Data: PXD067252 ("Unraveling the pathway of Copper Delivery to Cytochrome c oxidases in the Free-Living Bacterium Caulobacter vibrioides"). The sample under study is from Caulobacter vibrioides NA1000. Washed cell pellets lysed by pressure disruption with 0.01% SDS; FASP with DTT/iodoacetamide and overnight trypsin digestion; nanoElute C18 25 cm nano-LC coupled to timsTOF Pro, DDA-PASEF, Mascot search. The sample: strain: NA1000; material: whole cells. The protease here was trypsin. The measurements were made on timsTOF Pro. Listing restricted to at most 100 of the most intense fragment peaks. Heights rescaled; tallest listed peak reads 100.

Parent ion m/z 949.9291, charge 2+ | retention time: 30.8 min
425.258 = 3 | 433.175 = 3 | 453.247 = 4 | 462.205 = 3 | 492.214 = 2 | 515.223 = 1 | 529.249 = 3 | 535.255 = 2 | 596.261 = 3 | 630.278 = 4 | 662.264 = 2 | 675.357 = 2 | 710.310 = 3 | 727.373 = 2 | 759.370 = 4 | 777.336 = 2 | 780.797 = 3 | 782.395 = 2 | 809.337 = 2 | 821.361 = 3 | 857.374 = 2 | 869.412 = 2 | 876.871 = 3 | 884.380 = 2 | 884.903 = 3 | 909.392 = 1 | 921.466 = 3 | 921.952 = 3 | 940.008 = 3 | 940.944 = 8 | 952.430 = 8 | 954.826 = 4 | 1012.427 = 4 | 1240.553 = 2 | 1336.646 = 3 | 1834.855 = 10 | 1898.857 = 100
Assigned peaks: precursor 1898.857 | y10 1012.427 | b7 759.370 | y17(2+) 821.361 | b15(2+) 710.310 | b18(2+) 876.871 | b4 492.214 | b9-H2O 869.412 | y8 884.380
Proposed peptide: EKSM[Oxidation]APVGAGASMADMMAK
Est. probability: 90%
Modifications: oxidation on M4
Chemical formula: C76H131N21O27S4
Calculated monoisotopic mass: 1897.8406 Da
Mass error: +1.6 ppm
Share of listed intensity explained: 57%
Cleavages seen: 7 of 18
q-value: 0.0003
From protein: Translation initiation factor IF-2 (infB, Q9AC25)
Observed mass: 1897.844 Da